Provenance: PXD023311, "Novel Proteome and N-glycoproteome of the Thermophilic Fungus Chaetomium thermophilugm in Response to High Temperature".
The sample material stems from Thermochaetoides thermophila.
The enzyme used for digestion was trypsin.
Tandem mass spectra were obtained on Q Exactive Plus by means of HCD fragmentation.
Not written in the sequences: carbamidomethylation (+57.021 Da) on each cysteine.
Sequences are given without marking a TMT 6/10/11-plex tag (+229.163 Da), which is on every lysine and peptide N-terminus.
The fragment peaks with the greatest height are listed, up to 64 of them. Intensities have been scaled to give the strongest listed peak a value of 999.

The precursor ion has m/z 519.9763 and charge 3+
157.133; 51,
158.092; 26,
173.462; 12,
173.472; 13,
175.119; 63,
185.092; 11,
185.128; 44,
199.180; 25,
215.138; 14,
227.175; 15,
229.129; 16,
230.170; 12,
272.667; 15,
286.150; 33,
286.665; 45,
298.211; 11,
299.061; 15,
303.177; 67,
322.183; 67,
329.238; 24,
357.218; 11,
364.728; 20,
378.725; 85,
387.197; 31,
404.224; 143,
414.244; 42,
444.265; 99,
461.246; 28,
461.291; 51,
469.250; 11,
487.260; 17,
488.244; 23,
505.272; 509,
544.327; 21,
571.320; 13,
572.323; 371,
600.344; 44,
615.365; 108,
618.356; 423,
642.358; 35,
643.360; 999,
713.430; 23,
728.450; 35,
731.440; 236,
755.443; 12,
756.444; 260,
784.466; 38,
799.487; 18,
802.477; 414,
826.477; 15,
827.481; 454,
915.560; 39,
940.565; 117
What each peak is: int. AI-CO = 157.133, y1-NH3 = 158.092, y1 = 175.119, int. AI = 185.128, int. LL-CO = 199.180, int. LT = 215.138, int. LL = 227.175, y2-NH3 = 229.129, tag ion = 230.170, y3-NH3 = 286.150, int. IAL = 298.211, y3 = 303.177, b1 = 329.238, y7-H2O²⁺ = 357.218, y4-NH3 = 387.197, y4 = 404.224, b2 = 444.265, y5-H2O = 487.260, y5-NH3 = 488.244, y5 = 505.272, a3 = 544.327, b3 = 572.323, y6-H2O = 600.344, a4 = 615.365, y6 = 618.356, b4 = 643.360, y7-H2O = 713.430, a5 = 728.450, y7 = 731.440, b5 = 756.444, y8-H2O = 784.466, a6 = 799.487, y8 = 802.477, b6 = 827.481, y9 = 915.560, b7 = 940.565
Suggested sequence: VN(deam)QAIALLTTGAR, confident
Modified residues: deamidation on N2
Elemental formula: C65[13C]4H121N18[15N]O21
Calculated mass: 1556.9089 Da
Share of listed intensity explained: 91%